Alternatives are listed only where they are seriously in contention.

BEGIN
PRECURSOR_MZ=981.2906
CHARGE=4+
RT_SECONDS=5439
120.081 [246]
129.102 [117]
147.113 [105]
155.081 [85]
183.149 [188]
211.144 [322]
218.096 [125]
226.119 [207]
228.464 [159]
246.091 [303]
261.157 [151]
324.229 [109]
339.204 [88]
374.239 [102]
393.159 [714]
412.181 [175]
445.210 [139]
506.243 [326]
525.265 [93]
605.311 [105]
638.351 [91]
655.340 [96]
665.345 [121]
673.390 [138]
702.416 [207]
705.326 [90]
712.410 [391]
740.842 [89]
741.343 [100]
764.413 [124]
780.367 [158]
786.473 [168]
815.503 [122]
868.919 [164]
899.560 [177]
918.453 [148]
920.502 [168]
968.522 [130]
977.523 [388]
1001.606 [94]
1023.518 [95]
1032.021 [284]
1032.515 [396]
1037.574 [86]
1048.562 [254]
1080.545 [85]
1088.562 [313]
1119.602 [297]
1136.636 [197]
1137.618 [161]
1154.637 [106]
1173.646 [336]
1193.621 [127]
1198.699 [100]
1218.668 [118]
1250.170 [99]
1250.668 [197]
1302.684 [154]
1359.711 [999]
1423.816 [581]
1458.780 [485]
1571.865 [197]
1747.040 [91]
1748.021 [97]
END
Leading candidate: YERTMVSQQEKGIEGVQVIPLIPGAGEIIIADNIIK [0.90]
Elemental formula: C175H293N45O54S; Calculated mass: 3921.1285 Da; Matched intensity: 35%; Organism: Homo sapiens; Neutral mass: 3921.133 Da
Fragment assignments:
147.113  y1
673.390  y6
786.473  y7
899.560  y8
1198.699  y11
1423.816  y14
712.410  y14²⁺
1747.040  y17
780.367  b6
868.919  b15²⁺
918.453  b16²⁺
1032.021  b18²⁺
1088.562  b19²⁺
1193.621  b21²⁺
1250.170  b22²⁺
129.102  y1-H2O
1023.518  b18-NH3²⁺
226.119  internal-PGA
324.229  internal-IPL
339.204  internal-IPGA
412.181  internal-PGAGE
525.265  internal-PGAGEI
1032.515  b18²⁺ iso1
1250.668  b22²⁺ iso1

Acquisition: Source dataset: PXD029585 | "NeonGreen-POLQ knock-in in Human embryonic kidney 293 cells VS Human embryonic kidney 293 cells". The biological material was derived from Homo sapiens. Sample conditions: strain: HEK-293T; material: nuclear extract; extract: mNeonGreen-Trap immunoprecipitation. The proteins had been digested by trypsin. Instrument and fragmentation method: Orbitrap Exploris 480, HCD.